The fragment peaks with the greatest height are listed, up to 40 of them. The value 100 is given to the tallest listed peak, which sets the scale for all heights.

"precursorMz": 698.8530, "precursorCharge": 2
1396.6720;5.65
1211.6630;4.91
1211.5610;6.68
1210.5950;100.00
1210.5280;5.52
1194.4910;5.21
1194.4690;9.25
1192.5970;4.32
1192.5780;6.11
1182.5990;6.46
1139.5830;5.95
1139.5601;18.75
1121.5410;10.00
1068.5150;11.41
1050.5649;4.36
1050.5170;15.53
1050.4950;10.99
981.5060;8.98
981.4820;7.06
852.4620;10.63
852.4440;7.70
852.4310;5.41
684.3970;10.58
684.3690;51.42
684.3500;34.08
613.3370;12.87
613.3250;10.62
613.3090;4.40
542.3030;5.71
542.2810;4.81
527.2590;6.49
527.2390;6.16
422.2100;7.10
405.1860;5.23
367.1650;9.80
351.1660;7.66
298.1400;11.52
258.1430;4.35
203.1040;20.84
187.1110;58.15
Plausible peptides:
- KAAEAAAAPAESAAPA, very strong
PTMs: none | Molecular formula: C59H97N17O22 | Monoisotopic mass: 1395.6994 Da | Error: -5.7 ppm | Measured neutral mass: 1395.691 Da
Identified fragments:
mz,ion
187.11,y2+
258.14,y3+
298.14,internal-PAE
527.24,y6-H2O+
542.30,b6+
613.33,b7+
684.37,b8+
852.46,b10+
981.51,b11+
1050.52,b12-H2O+
1068.52,b12+
1121.54,b13-H2O+
1139.56,b13+
1182.60,a14+
1192.60,b14-H2O+
1210.60,b14+

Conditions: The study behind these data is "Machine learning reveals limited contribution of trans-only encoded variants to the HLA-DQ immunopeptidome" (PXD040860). Sample organism: Homo sapiens. HLA-DQ-bound peptides were purified with an HLA-DQ-specific antibody from 16 HLA-homozygous B lymphoblastoid cell lines covering 14 frequent HLA-DQ molecules. The data were used to train and evaluate a peptide presentation predictor and to test whether trans-only HLA-DQ alpha/beta variants contribute to the HLA-DQ immunopeptidome. Each cell line's eluate was fractionated by reversed-phase HPLC, and each fraction was run separately. Conditions of this sample: run type: fraction series; strain: IHW09090; material: HLA-homozygous B lymphoblastoid cells; medium: RPMI with 15% fetal bovine serum and sodium pyruvate; extract: HLA-DQ-bound peptides (SPVL3 antibody affinity eluate); fraction: RP-HPLC fraction 14. The peptides went into the measurement without being digested by a protease. What were the spectra measured on? TripleTOF 5600.